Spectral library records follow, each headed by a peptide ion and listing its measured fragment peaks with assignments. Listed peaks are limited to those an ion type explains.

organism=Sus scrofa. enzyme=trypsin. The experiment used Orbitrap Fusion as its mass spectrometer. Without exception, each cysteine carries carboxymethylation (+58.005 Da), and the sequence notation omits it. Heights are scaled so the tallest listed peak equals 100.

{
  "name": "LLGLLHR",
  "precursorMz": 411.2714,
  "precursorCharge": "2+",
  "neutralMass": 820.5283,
  "m_z": [595.368,199.180,175.118,425.262,354.730,708.450,227.175,284.196,298.186,312.177,538.349,578.341,110.071,421.257],
  "I": [100,59,29,18,15,13,12,11,9,8,7,6,5,5],
  "annotation": ["y5","a2","y1","y3","y6^2","y6","b2","b3","y5^2","y2","y4","y5-17","imm(H)","internal GLLH"]
}
Assignment confidence: 90%
Lower-ranked matches: LLGLIHR (confidence 5%)

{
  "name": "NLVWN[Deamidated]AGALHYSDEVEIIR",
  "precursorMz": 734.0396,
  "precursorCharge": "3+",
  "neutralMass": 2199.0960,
  "m_z": [937.460,200.140,844.420,986.995,327.204,228.134,787.409,1123.563,786.907,1260.622,960.501,928.951,928.454,630.817,758.437,1373.721,175.119,629.398,873.462,159.092,978.491],
  "I": [100,73,60,45,45,43,37,36,34,33,21,19,14,12,10,8,7,6,6,6,6],
  "annotation": ["y16^2","a2","y15^2","y17^2","b3","b2","y14^2+i","y9","y14^2","y10","y8","y16-17^2","y16-18^2","y10^2","y6","y11","y1","y5","y7","imm(W)","y17-17^2"]
}
Assignment confidence: 98%

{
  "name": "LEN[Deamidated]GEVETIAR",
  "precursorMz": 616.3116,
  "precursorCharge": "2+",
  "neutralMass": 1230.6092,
  "m_z": [989.491,215.139,243.134,688.401,589.332,874.464,460.290,817.443,1118.535,246.156,302.099,175.119,559.770,1100.520,972.470,359.242],
  "I": [100,46,30,26,26,12,12,8,7,6,6,5,5,5,4,3],
  "annotation": ["y9","a2","b2","y6","y5","y8","y4","y7","y10","y2","internal EN[Deamidated]G","y1","y10^2","y10-18","y9-17","y3"]
}
Assignment confidence: 99%

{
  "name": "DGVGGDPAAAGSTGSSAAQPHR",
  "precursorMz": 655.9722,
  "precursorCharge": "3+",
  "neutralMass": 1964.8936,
  "m_z": [733.362,409.231,847.895,1155.549,910.448,244.130,1011.499,1226.581,537.285,501.195,766.393,608.327,853.420,679.362,1098.524,272.123],
  "I": [100,60,54,48,36,32,29,26,23,22,21,21,18,17,16,16],
  "annotation": ["y16^2","y3","y19^2","y12","y9","a3","y10","y13","y4","b6","y7","y5","y8","y6","y11","b3"]
}
Assignment confidence: 99%

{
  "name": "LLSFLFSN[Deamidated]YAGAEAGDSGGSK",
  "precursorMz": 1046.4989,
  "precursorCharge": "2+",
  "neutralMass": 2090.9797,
  "m_z": [1371.570,1006.446,1518.650,935.410,1284.538,348.192,461.276,443.267,1170.514,1169.512,435.218,607.266],
  "I": [100,79,70,68,64,58,53,43,42,40,39,31],
  "annotation": ["y15","y12","y16","y11","y14","y4","b4","b4-18","y13+i","y13","y5","y7"]
}
Assignment confidence: 98%